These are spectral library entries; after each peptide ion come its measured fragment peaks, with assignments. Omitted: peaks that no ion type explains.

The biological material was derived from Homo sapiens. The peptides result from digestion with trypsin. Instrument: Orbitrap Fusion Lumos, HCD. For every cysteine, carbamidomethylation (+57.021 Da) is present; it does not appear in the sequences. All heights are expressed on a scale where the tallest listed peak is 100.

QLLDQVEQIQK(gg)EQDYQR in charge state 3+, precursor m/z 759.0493
175.117; 31 "y1" / 214.154; 45 "a2" / 242.150; 50 "b2" / 244.093; 24 "int. DQ" / 357.179; 33 "int. LDQ" /
453.237; 24 "b4-NH3" / 466.240; 52 "y3" / 581.279; 44 "y4" / 596.271; 30 "y8-NH3++" / 679.386; 39 "b6-H2O" /
709.330; 56 "y5" / 753.049; 48 "prec-H2O+++" / 838.375; 100 "y6" / 936.487; 42 "b8-H2O" / 1080.501; 62 "y7" /
1208.566; 87 "y8"
Conf.: confident, 99%